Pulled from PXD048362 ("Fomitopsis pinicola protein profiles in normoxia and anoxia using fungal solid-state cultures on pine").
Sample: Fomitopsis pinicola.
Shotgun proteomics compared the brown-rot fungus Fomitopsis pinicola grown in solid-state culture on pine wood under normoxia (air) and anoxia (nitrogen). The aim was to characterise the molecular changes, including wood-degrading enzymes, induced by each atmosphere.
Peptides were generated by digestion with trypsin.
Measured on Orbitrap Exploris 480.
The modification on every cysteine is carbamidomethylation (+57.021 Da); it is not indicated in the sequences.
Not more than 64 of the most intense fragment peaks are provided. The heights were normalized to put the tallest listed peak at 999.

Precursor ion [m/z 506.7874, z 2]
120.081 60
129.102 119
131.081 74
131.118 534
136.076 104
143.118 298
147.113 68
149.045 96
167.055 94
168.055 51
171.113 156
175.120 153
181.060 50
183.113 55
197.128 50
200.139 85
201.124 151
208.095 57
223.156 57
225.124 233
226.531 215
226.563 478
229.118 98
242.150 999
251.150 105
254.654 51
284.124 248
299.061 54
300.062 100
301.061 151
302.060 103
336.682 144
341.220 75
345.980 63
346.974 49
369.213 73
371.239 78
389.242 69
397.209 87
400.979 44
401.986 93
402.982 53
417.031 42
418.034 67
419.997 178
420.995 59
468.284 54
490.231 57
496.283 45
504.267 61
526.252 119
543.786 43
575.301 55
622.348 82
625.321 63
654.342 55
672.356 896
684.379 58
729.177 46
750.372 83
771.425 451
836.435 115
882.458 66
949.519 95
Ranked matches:
#1 LQVPADLEK, 0.99
Modifications: none | Elemental formula: C45H77N11O15 | Monoisotopic mass: 1011.5601 Da | Precursor error: +0.2 ppm | Backbone bonds with an ion: 6 of 8 | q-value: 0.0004 | Protein: Dienelactone hydrolase domain-containing protein (FOMPIDRAFT_97218, S8E9J1) | Order not fixed by the main ion series: L1-Q2, L7-E8
Explained peaks: 242.150 [b(2)]; 672.356 [y(6)]; 771.425 [y(7)]; 284.124 [int(PAD)]; 225.124 [b(2)-17]; 336.682 [y(6)(2+)]; 526.252 [int(PADLE)]; 129.102 [y(1)-18]; 397.209 [int(PADL)]; 341.220 [b(3)]; 389.242 [y(3)]; 147.113 [y(1)]; 882.458 [y(8)-17]; 504.267 [y(4)]; 575.301 [y(5)]; 654.342 [y(6)-18]